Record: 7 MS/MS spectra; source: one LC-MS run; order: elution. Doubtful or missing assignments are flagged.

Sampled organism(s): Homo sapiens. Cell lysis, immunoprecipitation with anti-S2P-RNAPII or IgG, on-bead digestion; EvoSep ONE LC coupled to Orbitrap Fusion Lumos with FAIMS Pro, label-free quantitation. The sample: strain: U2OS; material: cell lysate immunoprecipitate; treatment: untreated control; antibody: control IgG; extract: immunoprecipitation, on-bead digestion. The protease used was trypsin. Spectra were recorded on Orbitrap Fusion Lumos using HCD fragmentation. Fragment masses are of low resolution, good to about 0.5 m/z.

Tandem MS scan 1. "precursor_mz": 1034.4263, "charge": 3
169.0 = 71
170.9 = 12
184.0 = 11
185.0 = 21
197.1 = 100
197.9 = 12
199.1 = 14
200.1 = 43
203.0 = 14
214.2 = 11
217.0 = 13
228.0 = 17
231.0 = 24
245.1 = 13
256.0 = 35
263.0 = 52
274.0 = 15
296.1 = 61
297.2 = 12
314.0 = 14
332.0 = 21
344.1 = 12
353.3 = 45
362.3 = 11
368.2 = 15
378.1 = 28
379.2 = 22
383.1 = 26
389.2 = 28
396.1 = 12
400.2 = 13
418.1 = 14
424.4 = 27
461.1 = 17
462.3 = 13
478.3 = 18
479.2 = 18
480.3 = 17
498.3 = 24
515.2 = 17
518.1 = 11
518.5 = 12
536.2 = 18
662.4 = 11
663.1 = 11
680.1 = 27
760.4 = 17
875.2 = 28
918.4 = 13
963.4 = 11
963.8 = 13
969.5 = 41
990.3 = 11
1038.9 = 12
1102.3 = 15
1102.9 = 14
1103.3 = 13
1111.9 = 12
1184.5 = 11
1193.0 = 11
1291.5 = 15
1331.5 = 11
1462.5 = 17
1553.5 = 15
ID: AKPVVSDFDSDEEQDEREQSEGSGTDDE at M+1
Posterior probability: 0.90
Peak labels: y2 263.0; b2 200.1; y3 378.1; y7 680.1; b5-NH3 478.3; y5 536.2; y14 1553.5; y12-H2O 1291.5; b19 2+ 1102.9; b4 2+ 199.1; y2-H2O 245.1; b18 2+ 1038.9

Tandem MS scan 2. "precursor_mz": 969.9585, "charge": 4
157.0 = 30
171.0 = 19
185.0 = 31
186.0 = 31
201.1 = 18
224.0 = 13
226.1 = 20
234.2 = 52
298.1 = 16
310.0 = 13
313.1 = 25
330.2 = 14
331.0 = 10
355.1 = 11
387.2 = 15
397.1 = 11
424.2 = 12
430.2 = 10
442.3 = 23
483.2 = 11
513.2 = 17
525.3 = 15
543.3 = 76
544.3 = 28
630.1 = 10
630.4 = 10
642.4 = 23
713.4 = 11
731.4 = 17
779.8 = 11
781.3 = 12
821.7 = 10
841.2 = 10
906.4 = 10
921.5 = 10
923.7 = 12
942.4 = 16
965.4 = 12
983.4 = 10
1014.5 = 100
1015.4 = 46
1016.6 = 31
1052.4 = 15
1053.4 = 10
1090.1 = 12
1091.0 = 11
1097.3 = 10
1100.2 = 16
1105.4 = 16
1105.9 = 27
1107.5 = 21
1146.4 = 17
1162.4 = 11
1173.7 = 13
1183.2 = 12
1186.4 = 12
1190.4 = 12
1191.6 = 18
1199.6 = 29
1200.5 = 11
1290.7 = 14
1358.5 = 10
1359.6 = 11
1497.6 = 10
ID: SPKEAEADLSFDSYHSTQTDLGPSLGKPGETSPPDSK at M+1
Posterior probability: 0.99
Peak labels: y10 1014.5; y5 543.3; y2 234.2; y10 iso1 1015.4; b2 185.0; y12 1199.6; y5 iso1 544.3; b3 313.1; b6 642.4; b4 442.3; b5 513.2; y7 731.4; b20 2+ 1105.4; y22 2+ 1100.2; y19 2+ 942.4; y5-H2O 525.3; b12 1290.7; b22 2+ 1190.4; prec-H2O 4+ 965.4; b4-H2O 424.2; b7 713.4; y12 iso1 1200.5; b13-H2O 1359.6; y6 630.4

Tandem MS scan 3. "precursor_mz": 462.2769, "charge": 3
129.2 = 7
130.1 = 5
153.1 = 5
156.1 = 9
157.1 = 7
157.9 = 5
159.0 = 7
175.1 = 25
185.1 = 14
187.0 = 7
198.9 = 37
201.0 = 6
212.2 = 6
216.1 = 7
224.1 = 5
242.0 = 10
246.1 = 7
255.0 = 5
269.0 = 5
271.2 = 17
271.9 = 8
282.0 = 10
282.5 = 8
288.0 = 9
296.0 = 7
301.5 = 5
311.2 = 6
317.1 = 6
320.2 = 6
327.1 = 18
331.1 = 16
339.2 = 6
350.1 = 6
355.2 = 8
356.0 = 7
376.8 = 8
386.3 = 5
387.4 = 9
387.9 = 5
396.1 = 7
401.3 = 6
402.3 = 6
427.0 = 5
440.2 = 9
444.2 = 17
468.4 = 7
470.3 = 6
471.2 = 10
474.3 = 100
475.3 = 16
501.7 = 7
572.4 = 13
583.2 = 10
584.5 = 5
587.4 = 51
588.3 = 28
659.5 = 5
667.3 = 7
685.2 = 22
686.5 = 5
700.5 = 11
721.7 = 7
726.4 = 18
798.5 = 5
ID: SKDPSGLLISVIR
Posterior probability: 0.90
Peak labels: y4 474.3; y5 587.4; y1 175.1; b7 685.2; y2-NH3 271.2; y4 iso1 475.3; b3 331.1; b6 572.4; y6 700.5; y3 387.4; y2 288.0; b2 216.1; b8 798.5

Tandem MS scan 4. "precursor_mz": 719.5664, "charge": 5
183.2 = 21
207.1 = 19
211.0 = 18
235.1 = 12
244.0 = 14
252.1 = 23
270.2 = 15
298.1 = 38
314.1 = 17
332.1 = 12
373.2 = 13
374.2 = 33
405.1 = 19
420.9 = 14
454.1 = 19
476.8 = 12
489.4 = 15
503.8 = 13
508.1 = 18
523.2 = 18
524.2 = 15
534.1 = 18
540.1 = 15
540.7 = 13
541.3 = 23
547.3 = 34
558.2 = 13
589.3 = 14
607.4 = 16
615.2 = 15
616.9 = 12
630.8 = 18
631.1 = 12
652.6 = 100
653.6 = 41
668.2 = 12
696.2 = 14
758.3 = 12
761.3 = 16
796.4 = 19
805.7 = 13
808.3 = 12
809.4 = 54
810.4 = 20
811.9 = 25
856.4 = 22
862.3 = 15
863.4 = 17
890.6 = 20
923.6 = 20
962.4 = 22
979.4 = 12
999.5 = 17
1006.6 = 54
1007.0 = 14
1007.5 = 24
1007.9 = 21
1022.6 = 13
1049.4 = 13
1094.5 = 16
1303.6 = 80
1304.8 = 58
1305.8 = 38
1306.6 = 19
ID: HKSDVEIPATVTAFSFEDDTVPLSPLKYMAQR at M+1
Posterior probability: 0.90
Peak labels: y11 2+ 652.6; y11 1303.6; y11 iso1 1304.8; y8 1006.6; b7 809.4; y9 2+ 547.3; y3 374.2; b7 iso1 810.4; y6 796.4; b7 2+ 405.1; b9 2+ 489.4; b6 696.2; b11 2+ 589.3; y8 2+ 503.8; y5 668.2

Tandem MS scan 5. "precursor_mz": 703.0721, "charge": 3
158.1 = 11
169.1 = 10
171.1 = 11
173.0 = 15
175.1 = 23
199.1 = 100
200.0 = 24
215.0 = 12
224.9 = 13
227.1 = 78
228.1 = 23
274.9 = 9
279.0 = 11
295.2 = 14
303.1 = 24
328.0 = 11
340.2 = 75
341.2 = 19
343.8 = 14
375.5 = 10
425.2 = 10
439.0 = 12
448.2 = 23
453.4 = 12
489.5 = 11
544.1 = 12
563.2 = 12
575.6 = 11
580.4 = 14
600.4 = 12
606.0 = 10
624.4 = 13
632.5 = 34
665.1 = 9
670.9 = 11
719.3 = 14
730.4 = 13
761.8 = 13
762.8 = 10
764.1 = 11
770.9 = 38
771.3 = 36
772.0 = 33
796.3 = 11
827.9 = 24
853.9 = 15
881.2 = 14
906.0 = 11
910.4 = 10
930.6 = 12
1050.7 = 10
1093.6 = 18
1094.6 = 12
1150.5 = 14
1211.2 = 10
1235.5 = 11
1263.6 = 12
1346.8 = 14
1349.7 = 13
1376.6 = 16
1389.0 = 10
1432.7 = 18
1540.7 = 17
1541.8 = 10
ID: LLLLLPEVDRQVGPDGLMK at M+1
Posterior probability: 0.60
Peak labels: a2 199.1; b2 227.1; b3 340.2; y14 2+ 770.9; y15 2+ 827.9; y4 448.2; y14 1540.7; b4 453.4; y5 563.2; y12 3+ 439.0; b17-H2O 2+ 906.0; y14 iso1 1541.8; y18 3+ 665.1

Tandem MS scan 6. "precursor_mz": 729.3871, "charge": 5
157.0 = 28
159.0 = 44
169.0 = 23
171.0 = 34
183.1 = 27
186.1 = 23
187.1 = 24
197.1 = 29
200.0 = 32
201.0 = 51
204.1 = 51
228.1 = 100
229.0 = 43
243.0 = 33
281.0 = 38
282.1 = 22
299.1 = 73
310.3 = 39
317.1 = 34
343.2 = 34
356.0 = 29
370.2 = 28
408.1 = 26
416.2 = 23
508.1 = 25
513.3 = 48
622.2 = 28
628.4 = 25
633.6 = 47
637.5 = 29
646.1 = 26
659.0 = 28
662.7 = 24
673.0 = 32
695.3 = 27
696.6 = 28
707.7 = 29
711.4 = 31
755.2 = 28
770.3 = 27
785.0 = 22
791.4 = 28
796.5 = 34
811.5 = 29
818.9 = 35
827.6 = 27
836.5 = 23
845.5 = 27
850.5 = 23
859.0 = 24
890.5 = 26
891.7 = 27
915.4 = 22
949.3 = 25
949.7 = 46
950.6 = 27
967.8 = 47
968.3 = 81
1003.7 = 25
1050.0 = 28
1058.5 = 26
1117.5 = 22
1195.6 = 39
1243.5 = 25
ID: GIGVAASSVPMNFKDLIETKAEEHNIVFMPVIGK at M+1
Posterior probability: 0.95
Peak labels: b3 228.1; y2 204.1; y5 513.3; y25 3+ 967.8; y3 2+ 159.0; y33 3+ 1195.6; b2 171.0; y3 317.1; y7 791.4; a5 370.2; y23 3+ 891.7; y8 890.5; y28 3+ 1058.5; y2-NH3 187.1; y4 416.2; y2-H2O 186.1; y10 1117.5; b18 2+ 915.4

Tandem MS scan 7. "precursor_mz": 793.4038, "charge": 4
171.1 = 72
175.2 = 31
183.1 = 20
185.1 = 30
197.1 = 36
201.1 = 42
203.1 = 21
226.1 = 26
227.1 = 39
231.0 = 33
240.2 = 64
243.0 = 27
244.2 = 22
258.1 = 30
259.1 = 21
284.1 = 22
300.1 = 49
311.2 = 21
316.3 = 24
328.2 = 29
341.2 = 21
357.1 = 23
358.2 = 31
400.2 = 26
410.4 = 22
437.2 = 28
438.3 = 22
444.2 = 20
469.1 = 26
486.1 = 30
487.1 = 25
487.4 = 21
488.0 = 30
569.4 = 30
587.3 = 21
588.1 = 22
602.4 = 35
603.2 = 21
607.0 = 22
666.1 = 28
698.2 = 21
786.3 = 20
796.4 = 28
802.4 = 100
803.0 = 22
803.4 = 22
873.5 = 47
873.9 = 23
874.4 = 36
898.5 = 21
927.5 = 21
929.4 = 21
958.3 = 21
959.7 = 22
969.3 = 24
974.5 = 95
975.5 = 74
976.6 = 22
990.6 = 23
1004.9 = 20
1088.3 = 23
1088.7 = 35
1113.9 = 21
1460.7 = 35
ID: VAEQAANDLRAQVTELEDELTAAEDAKLR at M+1
Posterior probability: 0.85
Peak labels: y7 802.4; y9 974.5; y9 iso1 975.5; b2 171.1; b3 300.1; y8 873.5; y13 1460.7; y5 602.4; y1 175.2; y9 2+ 488.0; y8 2+ 437.2; a4 or b8 2+ 400.2; y4 487.4